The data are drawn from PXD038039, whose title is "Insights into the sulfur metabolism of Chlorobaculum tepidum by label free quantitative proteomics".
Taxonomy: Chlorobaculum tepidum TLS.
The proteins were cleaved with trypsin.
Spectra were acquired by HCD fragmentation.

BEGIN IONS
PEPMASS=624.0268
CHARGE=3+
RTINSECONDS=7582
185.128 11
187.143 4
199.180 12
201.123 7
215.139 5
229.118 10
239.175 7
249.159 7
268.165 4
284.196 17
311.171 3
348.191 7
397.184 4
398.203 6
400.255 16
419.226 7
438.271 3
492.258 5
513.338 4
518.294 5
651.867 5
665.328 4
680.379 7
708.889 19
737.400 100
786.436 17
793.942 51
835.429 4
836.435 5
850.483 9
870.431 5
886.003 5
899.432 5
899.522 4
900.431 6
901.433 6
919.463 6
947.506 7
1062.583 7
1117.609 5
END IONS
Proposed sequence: VAIIGGGPAGLSAAYQLRR (90%)
Molecular formula: C83H140N26O23
Theoretical neutral mass: 1869.0585 Da
Mass error: +0.1 ppm
Precursor neutral mass: 1869.059 Da
Residues whose order the peaks leave open: P8-R19
Peak identities: 651.867 [y12(2+)]; 680.379 [y13(2+) +G]; 708.889 [y14(2+) +G]; 737.400 [y15(2+) +G]; 793.942 [y16(2+) +I]; 850.483 [y17(2+) +I]; 886.003 [y18(2+) +A]; 284.196 [b3 +VAI]; 947.506 [y8-NH3]; 1117.609 [y10-NH3]; 185.128 [AI internal]; 201.123 [LS internal]
Another precursor seems to contribute: LTDAQVGNAVAYM(ox)VGQSK [z=3] - 215.139 [b2]; 419.226 [y4]; 518.294 [y5]; 665.328 [y6]; 870.431 [b9]; 899.432 [y8]